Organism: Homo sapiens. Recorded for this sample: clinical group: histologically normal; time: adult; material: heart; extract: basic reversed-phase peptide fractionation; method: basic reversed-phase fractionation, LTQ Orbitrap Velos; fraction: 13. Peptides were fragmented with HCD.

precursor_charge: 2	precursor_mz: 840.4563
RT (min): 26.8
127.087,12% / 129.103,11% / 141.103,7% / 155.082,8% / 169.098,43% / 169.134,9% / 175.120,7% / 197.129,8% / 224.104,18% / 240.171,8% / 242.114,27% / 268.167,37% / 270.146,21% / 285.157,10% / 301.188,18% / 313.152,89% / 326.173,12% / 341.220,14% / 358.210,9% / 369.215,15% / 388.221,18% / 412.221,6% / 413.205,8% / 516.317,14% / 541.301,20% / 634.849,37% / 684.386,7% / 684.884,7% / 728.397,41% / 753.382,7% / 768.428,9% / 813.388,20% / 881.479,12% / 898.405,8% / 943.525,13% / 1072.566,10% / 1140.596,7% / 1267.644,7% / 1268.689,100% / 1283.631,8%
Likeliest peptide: [Carbamyl]-TPAVPVESKPDKPSGK, probability 98%
Modifications: carbamylation on the N-terminus
Error: +5.4 ppm
Matched intensity: 76%
Protein match: Calpastatin (CAST, P20810)
Organism: Homo sapiens
Residues whose order the peaks leave open: P5-V6, S8-K9, P10-D11, P13-K16
Matched peaks:
  129.103 y1-H2O
  141.103 internal-PA-CO
  169.098 internal-PA
  169.134 internal-VP-CO
  197.129 internal-VP
  224.104 b2-H2O
  242.114 b2
  268.167 internal-PAV
  285.157 a3
  313.152 b3
  326.173 internal-PVE
  388.221 y4
  412.221 b4
  413.205 internal-PVES
  516.317 y5
  541.301 internal-PVESK
  634.849 y12^2+
  684.386 y13^2+
  684.884 y13^2+ isotope
  728.397 y7
  768.428 y15^2+
  943.525 y9
  1072.566 y10
  1268.689 y12